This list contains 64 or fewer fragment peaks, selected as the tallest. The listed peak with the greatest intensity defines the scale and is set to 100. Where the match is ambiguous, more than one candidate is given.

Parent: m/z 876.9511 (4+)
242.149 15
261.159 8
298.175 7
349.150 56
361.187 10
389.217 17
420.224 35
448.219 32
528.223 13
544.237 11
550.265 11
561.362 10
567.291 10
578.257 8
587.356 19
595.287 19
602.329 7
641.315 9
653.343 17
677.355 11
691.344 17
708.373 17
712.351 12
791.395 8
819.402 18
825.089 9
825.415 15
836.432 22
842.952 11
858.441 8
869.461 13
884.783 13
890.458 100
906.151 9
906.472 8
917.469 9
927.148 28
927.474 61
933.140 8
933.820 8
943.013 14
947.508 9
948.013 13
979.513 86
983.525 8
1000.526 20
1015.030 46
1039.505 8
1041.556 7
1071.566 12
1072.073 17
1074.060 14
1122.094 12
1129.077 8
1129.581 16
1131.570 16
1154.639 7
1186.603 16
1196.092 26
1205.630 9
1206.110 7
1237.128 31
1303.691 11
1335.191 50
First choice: YANVFLQPVTDDIAPGYHSIVQRPM[Oxidation]DLSTIK (very likely, 90%)
PTMs: oxidation on M25
Chemical formula: C158H246N40O48S
Calculated monoisotopic mass: 3503.7759 Da
Cleavages seen: 13 of 30
Protein's organism: Homo sapiens
Fragment annotation:
242.149 15 int(LQ)
261.159 8 int(FL)
298.175 7 int(PVT)
349.150 56 b3
361.187 10 int(NVF)
389.217 17 int(FLQ)
420.224 35 a4
448.219 32 b4
528.223 13 unassigned
544.237 11 unassigned
550.265 11 unassigned
561.362 10 y5
567.291 10 a5
578.257 8 b5-17
587.356 19 unassigned
595.287 19 b5
602.329 7 unassigned
641.315 9 int(PVTDDI)
653.343 17 y17^3+
677.355 11 unassigned
691.344 17 b6-17
708.373 17 b6
712.351 12 unassigned
791.395 8 y21^3+
819.402 18 b7-17
825.089 9 y22^3+
825.415 15 unassigned
836.432 22 b7
842.952 11 unassigned
858.441 8 unassigned
869.461 13 unassigned
884.783 13 unassigned
890.458 100 y24^3+
906.151 9 unassigned
906.472 8 unassigned
917.469 9 unassigned
927.148 28 unassigned
927.474 61 unassigned
933.140 8 y25^3+
933.820 8 unassigned
943.013 14 unassigned
947.508 9 y17-64^2+
948.013 13 y17-64^2+ iso1
979.513 86 y17^2+
983.525 8 unassigned
1000.526 20 unassigned
1015.030 46 y18^2+
1039.505 8 unassigned
1041.556 7 unassigned
1071.566 12 y19^2+
1072.073 17 y19^2+ iso1
1074.060 14 unassigned
1122.094 12 unassigned
1129.077 8 y20^2+
1129.581 16 y20^2+ iso1
1131.570 16 unassigned
1154.639 7 unassigned
1186.603 16 y21^2+
1196.092 26 unassigned
1205.630 9 unassigned
1206.110 7 b22-18^2+
1237.128 31 y22^2+
1303.691 11 y11
1335.191 50 y24^2+

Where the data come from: Sample from Homo sapiens. Sample conditions: strain: U2OS; treatment: hydroxyurea; time: 2 h; extract: His10-SUMO-2 conjugate purification (denaturing). Protease used: trypsin. Fragmentation used: HCD.